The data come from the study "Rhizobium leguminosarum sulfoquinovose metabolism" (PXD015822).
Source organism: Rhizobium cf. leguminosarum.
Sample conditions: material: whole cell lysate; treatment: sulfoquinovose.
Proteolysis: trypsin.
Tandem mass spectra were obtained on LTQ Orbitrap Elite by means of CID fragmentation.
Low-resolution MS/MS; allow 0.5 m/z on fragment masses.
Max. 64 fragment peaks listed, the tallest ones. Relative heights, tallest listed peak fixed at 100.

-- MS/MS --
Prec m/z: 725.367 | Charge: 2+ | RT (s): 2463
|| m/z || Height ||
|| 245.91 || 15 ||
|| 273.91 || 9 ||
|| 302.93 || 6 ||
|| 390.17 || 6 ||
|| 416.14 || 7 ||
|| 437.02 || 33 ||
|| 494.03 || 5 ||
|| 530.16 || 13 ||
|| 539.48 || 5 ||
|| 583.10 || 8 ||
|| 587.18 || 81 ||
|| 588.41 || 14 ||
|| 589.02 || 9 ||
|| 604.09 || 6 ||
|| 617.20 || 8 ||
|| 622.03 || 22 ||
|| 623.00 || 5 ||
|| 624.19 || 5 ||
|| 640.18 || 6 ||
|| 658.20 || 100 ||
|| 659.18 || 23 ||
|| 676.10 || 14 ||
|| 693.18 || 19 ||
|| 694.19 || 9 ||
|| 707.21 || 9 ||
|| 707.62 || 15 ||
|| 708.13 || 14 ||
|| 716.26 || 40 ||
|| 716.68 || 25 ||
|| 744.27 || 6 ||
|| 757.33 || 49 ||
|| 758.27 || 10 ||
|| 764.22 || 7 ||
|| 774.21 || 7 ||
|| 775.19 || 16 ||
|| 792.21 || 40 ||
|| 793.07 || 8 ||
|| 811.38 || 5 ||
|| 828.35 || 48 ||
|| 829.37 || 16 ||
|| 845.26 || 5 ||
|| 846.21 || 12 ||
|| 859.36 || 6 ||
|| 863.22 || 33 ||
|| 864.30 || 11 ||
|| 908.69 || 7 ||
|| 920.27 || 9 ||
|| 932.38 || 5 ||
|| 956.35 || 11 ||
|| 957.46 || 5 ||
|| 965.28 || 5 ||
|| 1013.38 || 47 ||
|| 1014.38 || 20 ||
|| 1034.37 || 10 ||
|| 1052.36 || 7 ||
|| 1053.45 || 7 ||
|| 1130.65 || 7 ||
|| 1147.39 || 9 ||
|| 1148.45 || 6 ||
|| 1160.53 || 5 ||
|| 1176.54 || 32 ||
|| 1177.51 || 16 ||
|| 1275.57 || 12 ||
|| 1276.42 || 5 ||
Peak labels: 302.93 (y2), 416.14 (y3), 530.16 (y4), 587.18 (y5), 658.20 (y6), 757.33 (y7), 828.35 (y8), 956.35 (y9), 1013.38 (y10), 1176.54 (y11), 589.02 (y11^2+), 273.91 (b2), 437.02 (b3), 494.03 (b4), 622.03 (b5), 693.18 (b6), 792.21 (b7), 863.22 (b8), 920.27 (b9), 1034.37 (b10), 1147.39 (b11), 1275.57 (b12), 640.18 (y6-H2O), 811.38 (y8-NH3), 604.09 (b5-H2O), 676.10 (b6-NH3), 774.21 (b7-H2O), 775.19 (b7-NH3), 845.26 (b8-H2O), 846.21 (b8-NH3), 245.91 (a2), 764.22 (a7), 716.26 (precursor-H2O^2+), 623.00 (b5 isotope), 659.18 (y6 isotope), 694.19 (b6 isotope), 758.27 (y7 isotope), 793.07 (b7 isotope), 829.37 (y8 isotope), 864.30 (b8 isotope), 957.46 (y9 isotope), 1014.38 (y10 isotope), 1148.45 (b11 isotope), 1177.51 (y11 isotope), 1276.42 (b12 isotope)
Match: C(cam)LYGQAVAGNIQR 99%
Theoretical neutral mass: 1448.7194 Da
Cleavages seen: 11 of 12
Measured neutral mass: 1448.719 Da
Residues the ladder does not order: C1-L2